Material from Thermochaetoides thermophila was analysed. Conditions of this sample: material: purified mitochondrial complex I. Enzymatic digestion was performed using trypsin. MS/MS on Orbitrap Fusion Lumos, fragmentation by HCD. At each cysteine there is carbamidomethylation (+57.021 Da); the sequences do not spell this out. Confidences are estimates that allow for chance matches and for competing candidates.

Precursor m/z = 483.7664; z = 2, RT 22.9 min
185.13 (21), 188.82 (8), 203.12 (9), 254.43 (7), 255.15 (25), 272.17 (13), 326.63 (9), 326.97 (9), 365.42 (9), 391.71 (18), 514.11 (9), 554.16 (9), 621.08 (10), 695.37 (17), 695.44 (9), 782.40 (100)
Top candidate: AISSFKADK
Conf.: highly likely, 90%
Monoisotopic mass: 965.5182 Da; Intensity explained: 55%; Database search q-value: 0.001; From protein: Meiotic expression up-regulated protein 6 PH domain-containing protein (CTHT_0073550, G0SHV9); Location: 109-117; Species: Chaetomium thermophilum; Measured neutral mass: 965.518 Da
Interpreted peaks:
b_2 185.13
y_7++ 391.71
y_6 695.37
y_7 782.40